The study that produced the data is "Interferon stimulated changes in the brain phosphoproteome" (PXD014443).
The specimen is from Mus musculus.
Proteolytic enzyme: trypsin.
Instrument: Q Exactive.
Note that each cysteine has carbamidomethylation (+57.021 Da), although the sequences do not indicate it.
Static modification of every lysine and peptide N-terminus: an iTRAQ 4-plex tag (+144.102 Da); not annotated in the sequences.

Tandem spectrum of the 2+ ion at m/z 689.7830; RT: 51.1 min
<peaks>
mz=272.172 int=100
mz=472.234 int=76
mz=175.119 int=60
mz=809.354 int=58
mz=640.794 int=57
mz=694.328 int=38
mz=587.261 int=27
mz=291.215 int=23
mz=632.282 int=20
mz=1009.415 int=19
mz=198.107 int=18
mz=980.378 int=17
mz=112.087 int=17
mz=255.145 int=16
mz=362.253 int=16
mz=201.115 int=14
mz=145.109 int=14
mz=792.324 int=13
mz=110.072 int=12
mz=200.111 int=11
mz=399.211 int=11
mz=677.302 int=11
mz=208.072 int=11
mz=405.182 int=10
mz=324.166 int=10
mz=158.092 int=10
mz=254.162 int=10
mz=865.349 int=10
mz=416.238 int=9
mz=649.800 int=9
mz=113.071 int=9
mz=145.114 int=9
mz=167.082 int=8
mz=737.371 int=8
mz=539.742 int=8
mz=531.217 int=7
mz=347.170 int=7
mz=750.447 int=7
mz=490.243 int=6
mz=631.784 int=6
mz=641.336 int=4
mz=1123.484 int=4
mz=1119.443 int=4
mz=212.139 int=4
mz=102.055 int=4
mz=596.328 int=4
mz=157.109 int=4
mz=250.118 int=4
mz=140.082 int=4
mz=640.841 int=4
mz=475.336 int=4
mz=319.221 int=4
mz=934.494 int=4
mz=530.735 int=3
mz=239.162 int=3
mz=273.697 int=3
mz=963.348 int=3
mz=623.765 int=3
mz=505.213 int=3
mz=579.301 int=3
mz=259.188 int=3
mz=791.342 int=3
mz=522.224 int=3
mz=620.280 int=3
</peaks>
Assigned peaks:
  112.087 R-NH3 immonium
  145.109 tag ion
  157.109 y1-H2O
  158.092 y1-NH3
  175.119 y1
  254.162 y2-H2O
  255.145 y2-NH3
  272.172 y2
  399.211 b2-NH3
  405.182 b5++
  416.238 b2
  472.234 y4-H3PO4
  505.213 b7-H3PO4++
  579.301 b3
  587.261 y5-H3PO4
  640.794 p-H3PO4++
  677.302 b4-NH3
  694.328 b4
  791.342 b5-H2O
  792.324 b5-NH3
  809.354 b5
  865.349 y7-H3PO4
  980.378 y8-H3PO4
  1009.415 b7-H3PO4
Peptide call: RDYDDMS[Phospho]PR, 99%
Mods: phosphorylation on S7
Elemental formula: C50[13C]3H84N16[15N]O22PS
Monoisotopic mass: 1377.5506 Da
Share of listed intensity explained: 67%
Observed mass: 1377.551 Da